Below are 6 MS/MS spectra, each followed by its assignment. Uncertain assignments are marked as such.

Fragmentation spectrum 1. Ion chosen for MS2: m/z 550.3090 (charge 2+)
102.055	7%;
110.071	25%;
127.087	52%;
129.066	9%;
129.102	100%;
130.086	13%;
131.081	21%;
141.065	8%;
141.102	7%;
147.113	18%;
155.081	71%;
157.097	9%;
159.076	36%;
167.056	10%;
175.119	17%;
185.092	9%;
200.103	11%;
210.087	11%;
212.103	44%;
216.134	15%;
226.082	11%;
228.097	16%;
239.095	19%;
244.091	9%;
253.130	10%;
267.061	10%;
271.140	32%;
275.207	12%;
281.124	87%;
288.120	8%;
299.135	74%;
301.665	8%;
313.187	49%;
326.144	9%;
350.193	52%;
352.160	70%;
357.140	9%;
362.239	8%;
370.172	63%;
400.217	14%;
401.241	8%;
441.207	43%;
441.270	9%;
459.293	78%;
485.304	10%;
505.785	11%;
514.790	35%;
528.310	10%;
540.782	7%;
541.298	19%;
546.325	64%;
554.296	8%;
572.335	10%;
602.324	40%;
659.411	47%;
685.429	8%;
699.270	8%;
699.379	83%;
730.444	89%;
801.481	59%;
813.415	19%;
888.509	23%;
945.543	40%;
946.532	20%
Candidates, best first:
- [+26.0157]-AGGSAALSPSKK (prob. 85%)
Ion assignments: 147.113 y1+, 275.207 y2+, 362.239 y3+, 459.293 y4+, 546.325 y5+, 659.411 y6+, 730.444 y7+, 801.481 y8+, 401.241 y8++, 888.509 y9+, 945.543 y10+, 155.081 b2+, 212.103 b3+, 299.135 b4+, 370.172 b5+, 441.207 b6+, 554.296 b7+, 129.102 y1-H2O+, 130.086 y1-NH3+, 528.310 y5-H2O+, 281.124 b4-H2O+, 352.160 b5-H2O+, 127.087 a2+, 271.140 a4+, 541.298 precursor-H2O++, 131.081 internal SA-CO, 141.065 internal SA-H2O, 157.097 internal SP-CO, 159.076 internal SA, 185.092 internal SP, 216.134 internal SK, 313.187 internal PSK, 400.217 internal SPSK

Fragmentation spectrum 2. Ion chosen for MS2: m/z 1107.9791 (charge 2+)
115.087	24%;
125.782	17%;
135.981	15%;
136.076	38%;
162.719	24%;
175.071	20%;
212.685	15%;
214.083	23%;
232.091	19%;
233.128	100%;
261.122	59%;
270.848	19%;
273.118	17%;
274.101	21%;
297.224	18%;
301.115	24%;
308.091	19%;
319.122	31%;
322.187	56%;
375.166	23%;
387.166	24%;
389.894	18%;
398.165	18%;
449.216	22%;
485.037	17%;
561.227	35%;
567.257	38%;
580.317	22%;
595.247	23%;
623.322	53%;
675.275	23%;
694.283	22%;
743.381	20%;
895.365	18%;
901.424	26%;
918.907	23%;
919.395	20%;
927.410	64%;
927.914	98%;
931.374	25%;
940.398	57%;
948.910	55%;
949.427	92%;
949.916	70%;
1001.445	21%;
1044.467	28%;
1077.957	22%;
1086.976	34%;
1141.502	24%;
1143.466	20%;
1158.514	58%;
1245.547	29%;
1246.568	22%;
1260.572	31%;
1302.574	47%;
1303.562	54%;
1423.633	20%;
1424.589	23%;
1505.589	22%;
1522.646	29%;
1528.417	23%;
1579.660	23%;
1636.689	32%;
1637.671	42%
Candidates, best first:
- SSGSPYGGGYGSGGGSGGYGSR[+0.9840]RF (prob. 65%)
- SSGSPYGGGYGSGGGSGGYGSRR[+0.9840]F (prob. 25%)
The site of the modification is ambiguous.
Ion assignments for the first candidate: 322.187 y2+, 623.322 y5+, 1044.467 y10+, 1158.514 y12+, 1245.547 y13+, 1302.574 y14+, 1522.646 y16+, 1579.660 y17+, 1636.689 y18+, 948.910 y20++, 175.071 b2+, 232.091 b3+, 319.122 b4+, 1141.502 y12-NH3+, 940.398 y20-NH3++, 214.083 b3-H2O+, 301.115 b4-H2O+, 398.165 b5-H2O+, 561.227 b6-H2O+, 675.275 b8-H2O+, 895.365 b10-H2O+, 375.166 internal PYGG, 595.247 internal PYGGGY, 136.076 imm(Y)

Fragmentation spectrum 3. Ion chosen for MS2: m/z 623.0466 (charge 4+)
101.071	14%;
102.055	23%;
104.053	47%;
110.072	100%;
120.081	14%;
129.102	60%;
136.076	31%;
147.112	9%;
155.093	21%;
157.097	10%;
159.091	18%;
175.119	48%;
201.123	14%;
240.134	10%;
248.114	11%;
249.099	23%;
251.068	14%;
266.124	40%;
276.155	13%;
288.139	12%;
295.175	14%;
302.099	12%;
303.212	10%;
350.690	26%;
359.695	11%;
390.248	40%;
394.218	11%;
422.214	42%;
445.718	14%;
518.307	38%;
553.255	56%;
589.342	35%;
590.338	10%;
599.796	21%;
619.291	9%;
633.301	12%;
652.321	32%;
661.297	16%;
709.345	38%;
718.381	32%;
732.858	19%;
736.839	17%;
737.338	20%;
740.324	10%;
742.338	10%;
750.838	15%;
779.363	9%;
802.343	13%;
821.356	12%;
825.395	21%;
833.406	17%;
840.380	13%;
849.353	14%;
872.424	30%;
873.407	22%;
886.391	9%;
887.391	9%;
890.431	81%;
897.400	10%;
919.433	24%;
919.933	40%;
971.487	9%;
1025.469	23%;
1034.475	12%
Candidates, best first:
- HQGVMVGMGQKD[-18.0106]SYVGDEAQSKR (prob. 55%)
- HQGVMVGMGQKDS[-18.0106]YVGDEAQSKR (prob. 35%)
The site of the modification is ambiguous.
Ion assignments for the first candidate: 175.119 y1+, 303.212 y2+, 390.248 y3+, 518.307 y4+, 589.342 y5+, 295.175 y5++, 718.381 y6+, 359.695 y6++, 240.134 y6+++, 833.406 y7+, 890.431 y8+, 445.718 y8++, 732.858 y13++, 825.395 y15++, 919.433 y17++, 1034.475 y19++, 266.124 b2+, 422.214 b4+, 553.255 b5+, 652.321 b6+, 709.345 b7+, 840.380 b8+, 897.400 b9+, 1025.469 b10+, 750.838 b14++, 886.391 b17++, 350.690 y6-H2O++, 872.424 y8-H2O+, 873.407 y8-NH3+, 971.487 y9-H2O+, 248.114 b2-H2O+, 249.099 b2-NH3+, 742.338 b14-NH3++, 394.218 a4+, 129.102 internal GV-CO, 157.097 internal GV, 288.139 internal GVM, 302.099 internal GDE, 101.071 imm(Q), 102.055 imm(E), 104.053 imm(M), 110.072 imm(H), 136.076 imm(Y), 919.933 y17++ iso1

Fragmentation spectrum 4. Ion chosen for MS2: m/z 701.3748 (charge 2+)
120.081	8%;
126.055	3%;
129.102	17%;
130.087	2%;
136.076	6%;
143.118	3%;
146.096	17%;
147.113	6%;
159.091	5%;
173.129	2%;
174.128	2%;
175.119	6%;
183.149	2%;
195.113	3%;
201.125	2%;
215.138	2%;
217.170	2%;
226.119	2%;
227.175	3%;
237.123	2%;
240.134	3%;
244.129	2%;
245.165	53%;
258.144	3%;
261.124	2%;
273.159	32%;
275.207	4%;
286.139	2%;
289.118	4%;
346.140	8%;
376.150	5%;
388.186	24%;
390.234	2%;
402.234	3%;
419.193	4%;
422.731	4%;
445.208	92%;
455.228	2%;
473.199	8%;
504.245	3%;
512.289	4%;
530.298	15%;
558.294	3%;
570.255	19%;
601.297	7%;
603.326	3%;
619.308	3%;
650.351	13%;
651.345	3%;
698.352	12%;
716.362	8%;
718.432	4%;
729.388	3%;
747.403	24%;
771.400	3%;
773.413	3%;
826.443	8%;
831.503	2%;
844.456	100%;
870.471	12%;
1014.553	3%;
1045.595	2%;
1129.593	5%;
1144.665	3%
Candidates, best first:
- [+26.0157]-VFDGIPPPYDKK (prob. 90%)
Ion assignments: 147.113 y1+, 275.207 y2+, 390.234 y3+, 650.351 y5+, 747.403 y6+, 844.456 y7+, 422.731 y7++, 1014.553 y9+, 1129.593 y10+, 273.159 b2+, 388.186 b3+, 445.208 b4+, 558.294 b5+, 129.102 y1-H2O+, 130.087 y1-NH3+, 729.388 y6-H2O+, 826.443 y7-H2O+, 245.165 a2+, 530.298 a5+, 195.113 internal PP, 244.129 internal DK, 261.124 internal PY, 286.139 internal DGI, 376.150 internal PYD, 455.228 internal PPPY, 473.199 internal PPYD, 504.245 internal PYDK, 570.255 internal PPPYD, 601.297 internal PPYDK, 698.352 internal PPPYDK, 120.081 imm(F), 136.076 imm(Y)

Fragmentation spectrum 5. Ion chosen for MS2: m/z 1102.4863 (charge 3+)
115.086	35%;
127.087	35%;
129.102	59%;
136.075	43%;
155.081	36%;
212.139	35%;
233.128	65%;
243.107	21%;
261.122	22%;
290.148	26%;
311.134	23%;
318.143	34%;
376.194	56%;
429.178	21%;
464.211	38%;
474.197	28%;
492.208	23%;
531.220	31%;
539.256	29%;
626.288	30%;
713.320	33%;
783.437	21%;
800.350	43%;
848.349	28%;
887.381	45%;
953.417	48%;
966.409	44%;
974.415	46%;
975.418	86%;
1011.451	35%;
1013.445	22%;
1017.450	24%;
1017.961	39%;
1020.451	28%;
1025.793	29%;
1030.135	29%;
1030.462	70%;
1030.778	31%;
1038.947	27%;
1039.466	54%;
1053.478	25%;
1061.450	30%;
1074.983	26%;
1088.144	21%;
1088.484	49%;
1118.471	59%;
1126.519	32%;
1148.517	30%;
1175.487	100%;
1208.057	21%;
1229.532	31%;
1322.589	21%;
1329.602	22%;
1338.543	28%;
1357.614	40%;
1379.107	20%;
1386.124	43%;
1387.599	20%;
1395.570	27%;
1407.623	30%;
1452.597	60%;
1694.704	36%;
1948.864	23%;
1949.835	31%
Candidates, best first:
- SSGPYGGGGQYFAKPR[+0.9840]NQGGYGGSSSSSSYGSGR (prob. 90%)
Ion assignments: 376.194 y4+, 539.256 y5+, 626.288 y6+, 713.320 y7+, 800.350 y8+, 887.381 y9+, 974.415 y10+, 1061.450 y11+, 531.220 y11++, 1118.471 y12+, 1175.487 y13+, 1338.543 y14+, 1395.570 y15+, 1452.597 y16+, 1694.704 y18+, 1379.107 y28++, 1407.623 y29++, 492.208 b5+, 848.349 b10+, 1229.532 b13+, 1357.614 b14+, 261.122 y5-H2O++, 966.409 y20-NH3++, 1030.462 y21-NH3++, 311.134 b4-H2O+, 474.197 b5-H2O+, 464.211 a5+, 127.087 internal GP-CO, 155.081 internal GP, 243.107 internal NQ, 318.143 internal GPY, 136.075 imm(Y)

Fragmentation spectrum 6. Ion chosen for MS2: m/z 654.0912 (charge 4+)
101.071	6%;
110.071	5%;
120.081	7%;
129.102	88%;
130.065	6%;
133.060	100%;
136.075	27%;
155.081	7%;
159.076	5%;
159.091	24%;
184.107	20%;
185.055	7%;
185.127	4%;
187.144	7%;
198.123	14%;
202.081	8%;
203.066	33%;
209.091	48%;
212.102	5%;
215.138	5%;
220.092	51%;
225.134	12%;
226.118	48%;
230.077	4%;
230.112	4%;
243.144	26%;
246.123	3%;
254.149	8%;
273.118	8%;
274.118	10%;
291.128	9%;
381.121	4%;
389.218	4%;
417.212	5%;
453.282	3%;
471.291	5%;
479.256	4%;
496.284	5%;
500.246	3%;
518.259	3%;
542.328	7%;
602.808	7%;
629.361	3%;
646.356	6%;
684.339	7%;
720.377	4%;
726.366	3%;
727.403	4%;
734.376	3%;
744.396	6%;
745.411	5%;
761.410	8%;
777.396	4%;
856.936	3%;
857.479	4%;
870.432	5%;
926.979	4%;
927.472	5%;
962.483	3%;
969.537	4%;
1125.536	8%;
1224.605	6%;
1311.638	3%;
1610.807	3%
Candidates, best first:
- NKPGVYTKVCNYVSWIKQTIASN (prob. 98%)
Ion assignments: 133.060 y1+, 220.092 y2+, 291.128 y3+, 761.410 y7+, 927.472 y16++, 243.144 b2+, 496.284 b5+, 602.808 b11++, 684.339 b12++, 777.396 b14++, 870.432 b15++, 926.979 b16++, 202.081 y2-H2O+, 203.066 y2-NH3+, 273.118 y3-H2O+, 744.396 y7-NH3+, 857.479 y8-NH3+, 225.134 b2-H2O+, 226.118 b2-NH3+, 479.256 b5-NH3+, 969.537 b9-H2O+, 155.081 internal PG, 159.076 internal AS, 185.127 internal IA, 187.144 internal TI-CO, 212.102 internal QT-H2O, 215.138 internal TI, 230.112 internal QT, 246.123 internal SW-CO, 254.149 internal PGV, 274.118 internal SW, 381.121 internal CNY, 417.212 internal PGVY, 471.291 internal IKQT, 518.259 internal PGVYT, 646.356 internal PGVYTK, 101.071 imm(Q), 136.075 imm(Y), 159.091 imm(W)

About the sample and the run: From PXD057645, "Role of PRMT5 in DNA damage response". The biological source of the sample is Homo sapiens. Peptides were generated by digestion with trypsin. Fragmentation was carried out by HCD, with Orbitrap Exploris 240 as the instrument.